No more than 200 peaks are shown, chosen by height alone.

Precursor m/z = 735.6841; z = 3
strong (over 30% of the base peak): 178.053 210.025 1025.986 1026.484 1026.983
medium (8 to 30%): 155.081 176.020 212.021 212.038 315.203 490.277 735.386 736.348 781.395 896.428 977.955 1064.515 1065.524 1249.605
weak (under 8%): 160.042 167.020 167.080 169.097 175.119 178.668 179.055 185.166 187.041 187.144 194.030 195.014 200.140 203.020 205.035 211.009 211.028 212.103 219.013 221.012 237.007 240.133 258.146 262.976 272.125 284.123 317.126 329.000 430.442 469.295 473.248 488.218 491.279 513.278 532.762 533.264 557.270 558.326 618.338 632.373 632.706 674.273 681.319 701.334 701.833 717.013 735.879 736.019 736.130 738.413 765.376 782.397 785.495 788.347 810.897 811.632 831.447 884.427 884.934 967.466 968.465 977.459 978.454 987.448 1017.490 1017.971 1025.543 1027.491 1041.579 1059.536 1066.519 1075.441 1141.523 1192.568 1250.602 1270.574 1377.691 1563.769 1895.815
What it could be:
  GPPGEFGGEKGGAPADYQPAFR - 99%
Calculated monoisotopic mass: 2204.0287 Da | Error: +0.8 ppm | Cleavages seen: 15 of 21 | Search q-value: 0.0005 | Precursor neutral mass: 2204.030 Da | Stretches of unproven order: G1-P2, G4-E5, G8-E9, G12-A13, P19-F21
Fragment ions:
mz,ion
155.081,b2
175.119,y1
240.133,internal APA
284.123,internal PGE
473.248,y4-17
488.218,internal PGEFG
490.277,y4
491.279,y4 isotope
532.762,y9^2+
533.264,y9^2+ isotope
618.338,y5
781.395,y6
782.397,y6 isotope
810.897,y16^2+
884.427,y17^2+
884.934,y17^2+ isotope
896.428,y7
967.466,y8
968.465,y8 isotope
977.459,y19^2+
977.955,y19^2+ isotope
978.454,y19^2+ 2nd isotope
1025.986,y20^2+
1026.484,y20^2+ isotope
1026.983,y20^2+ 2nd isotope
1027.491,y20^2+ 3rd isotope
1064.515,y9
1065.524,y9 isotope
1066.519,y9 2nd isotope
1141.523,b13
1192.568,y11
1249.605,y12
1250.602,y12 isotope
1377.691,y13
1563.769,y15

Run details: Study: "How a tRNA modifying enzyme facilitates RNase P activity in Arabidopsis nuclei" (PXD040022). Taxonomy: Nicotiana benthamiana. Experimental condition: material: leaves; extract: immunoprecipitation. Peptides were generated by digestion with trypsin. Recorded on Q Exactive.